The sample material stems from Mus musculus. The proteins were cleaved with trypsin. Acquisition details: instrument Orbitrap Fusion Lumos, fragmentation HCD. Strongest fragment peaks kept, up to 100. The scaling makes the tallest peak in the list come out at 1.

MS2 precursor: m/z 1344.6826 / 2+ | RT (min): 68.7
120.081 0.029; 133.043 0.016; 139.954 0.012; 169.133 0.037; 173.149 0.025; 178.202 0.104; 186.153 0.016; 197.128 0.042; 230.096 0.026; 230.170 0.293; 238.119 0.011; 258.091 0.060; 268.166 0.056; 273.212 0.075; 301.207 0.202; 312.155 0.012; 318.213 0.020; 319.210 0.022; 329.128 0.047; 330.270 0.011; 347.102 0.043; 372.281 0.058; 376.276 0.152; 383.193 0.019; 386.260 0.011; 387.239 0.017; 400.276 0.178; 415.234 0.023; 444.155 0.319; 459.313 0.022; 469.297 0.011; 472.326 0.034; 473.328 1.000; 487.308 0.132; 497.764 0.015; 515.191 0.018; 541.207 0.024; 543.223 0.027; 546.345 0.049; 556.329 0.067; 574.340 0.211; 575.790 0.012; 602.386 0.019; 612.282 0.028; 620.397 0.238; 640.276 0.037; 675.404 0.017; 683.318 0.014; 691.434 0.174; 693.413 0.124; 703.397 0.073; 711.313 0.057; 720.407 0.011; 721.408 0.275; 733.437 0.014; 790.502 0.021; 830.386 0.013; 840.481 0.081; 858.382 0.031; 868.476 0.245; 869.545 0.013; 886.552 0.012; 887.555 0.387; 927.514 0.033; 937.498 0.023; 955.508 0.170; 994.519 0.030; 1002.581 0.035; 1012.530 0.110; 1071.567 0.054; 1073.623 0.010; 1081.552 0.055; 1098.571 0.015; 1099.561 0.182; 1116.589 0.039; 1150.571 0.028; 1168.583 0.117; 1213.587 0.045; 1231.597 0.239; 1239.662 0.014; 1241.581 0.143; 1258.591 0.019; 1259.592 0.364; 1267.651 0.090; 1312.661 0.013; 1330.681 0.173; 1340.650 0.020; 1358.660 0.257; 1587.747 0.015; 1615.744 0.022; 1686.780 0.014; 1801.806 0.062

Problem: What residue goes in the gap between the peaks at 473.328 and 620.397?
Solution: Observed difference: 147.069. Matching residue: phenylalanine (F). Residue mass: 147.068.

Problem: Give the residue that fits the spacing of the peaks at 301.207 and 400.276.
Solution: The gap comes to 99.069. The residue that fits is valine (V), residue mass 99.068.

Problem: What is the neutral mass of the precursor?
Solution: Applying (m/z − 1.00728) × 2 yields 2687.351 Da.

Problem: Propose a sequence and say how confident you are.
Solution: (+229.16)-AVSSFFSGSC(+57.02)VPC(+57.02)ADPVAFPK(+229.16) - 99%

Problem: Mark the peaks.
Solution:
y_2 473.328
y_6 887.555
b_10 1259.592
internal-PC(+57.02)AD 444.155
intact tag 230.170
b_5 721.408
b_11 1358.660
b_6 868.476
a_10 1231.597
y_3 620.397
b_4 574.340
b_1 301.207
b_9 1099.561
b_2 400.276
y_4 691.434
b_7 955.508
y_1 376.276
b_10-H2O 1241.581
b_3 487.308
a_5 693.413
b_8 1012.530
a_6 840.481
a_1 273.212
b_5-H2O 703.397
b_4-H2O 556.329
b_15 1801.806
internal-PC(+57.02) 258.091
a_2 372.281
internal-PVA 268.166
b_9-H2O 1081.552
a_9 1071.567
a_4 546.345
internal-PC(+57.02)A 329.128
internal-C(+57.02)AD 347.102
internal-VP 197.128
internal-PC(+57.02)ADPV 640.276
internal-VP-CO 169.133
y_7 1002.581
a_7 927.514
b_8-H2O 994.519
Imm-F 120.081
internal-PC(+57.02)-CO 230.096
internal-PC(+57.02)ADP 541.207
internal-PVAF 415.234
b_7-H2O 937.498
a_3 459.313
b_13 1615.744
y_5 790.502
b_11-H2O 1340.650
internal-ADPV 383.193
y_3-H2O 602.386
Imm-C(cam) 133.043
a_13 1587.747
b_14 1686.780
internal-DPV 312.155
b_3-H2O 469.297
y_8 1073.623

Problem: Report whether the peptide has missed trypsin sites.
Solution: No, none.

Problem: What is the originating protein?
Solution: Serotransferrin (Tf, Q921I1), residues 168 to 188 (shared; other genes: 1).

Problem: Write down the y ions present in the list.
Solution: y1, y2, y3, y4, y5, y6, y7 and y8.